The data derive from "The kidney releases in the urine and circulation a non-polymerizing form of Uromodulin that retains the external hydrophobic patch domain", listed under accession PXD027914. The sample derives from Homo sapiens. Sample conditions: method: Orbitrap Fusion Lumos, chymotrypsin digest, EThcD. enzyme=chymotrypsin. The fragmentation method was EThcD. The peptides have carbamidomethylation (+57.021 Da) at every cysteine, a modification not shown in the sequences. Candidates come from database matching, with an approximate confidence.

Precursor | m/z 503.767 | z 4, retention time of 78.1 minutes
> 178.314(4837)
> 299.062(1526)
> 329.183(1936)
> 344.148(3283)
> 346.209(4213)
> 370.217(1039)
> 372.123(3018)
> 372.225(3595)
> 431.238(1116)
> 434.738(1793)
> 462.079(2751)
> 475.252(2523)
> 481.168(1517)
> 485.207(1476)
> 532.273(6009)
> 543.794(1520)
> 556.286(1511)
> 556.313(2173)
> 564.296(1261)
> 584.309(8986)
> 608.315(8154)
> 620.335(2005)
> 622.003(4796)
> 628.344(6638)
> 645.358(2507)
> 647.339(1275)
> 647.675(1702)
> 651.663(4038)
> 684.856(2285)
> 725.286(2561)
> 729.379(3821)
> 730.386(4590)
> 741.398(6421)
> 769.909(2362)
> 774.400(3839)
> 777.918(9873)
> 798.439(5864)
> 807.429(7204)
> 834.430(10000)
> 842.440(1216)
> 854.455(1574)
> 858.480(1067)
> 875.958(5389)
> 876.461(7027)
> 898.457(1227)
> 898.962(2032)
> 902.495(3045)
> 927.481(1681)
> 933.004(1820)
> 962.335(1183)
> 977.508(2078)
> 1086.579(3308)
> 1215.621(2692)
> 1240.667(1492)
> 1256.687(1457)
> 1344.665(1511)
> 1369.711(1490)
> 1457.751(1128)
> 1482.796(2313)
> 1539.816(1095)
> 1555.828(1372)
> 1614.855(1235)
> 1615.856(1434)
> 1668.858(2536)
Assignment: LSQEGLEKSPEEIRHLF
Confidence: 0.99
Explained intensity: 73%; Backbone bonds with an ion: 14 of 16; Protein: 3-mercaptopyruvate sulfurtransferase (MPST, P25325); Location: 217-233
Identified fragments: 564.296: y9++; 628.344: y10++; 777.918: y13++; 842.440: y14++; 556.313: z4+; 798.439: z6+; 927.481: z7+; 556.286: z9++; 620.335: z10++; 684.856: z11++; 741.398: z12++; 769.909: z13++; 834.430: z14++; 898.457: z15++; 329.183: b3+; 346.209: c3+; 475.252: c4+; 532.273: c5+; 645.358: c6+; 774.400: c7+; 902.495: c8+; 1086.579: c10+; 543.794: c10++; 1215.621: c11+; 608.315: c11++; 1344.665: c12+; 1457.751: c13+; 729.379: c13++; 807.429: c14++; 875.958: c15++; 584.309: c15+++; 622.003: c16+++; 1240.667: z10+H+; 1369.711: z11+H+; 1482.796: z12+H+; 1539.816: z13+H+; 1668.858: z14+H+; 876.461: c15++ iso1; 898.962: z15++ iso1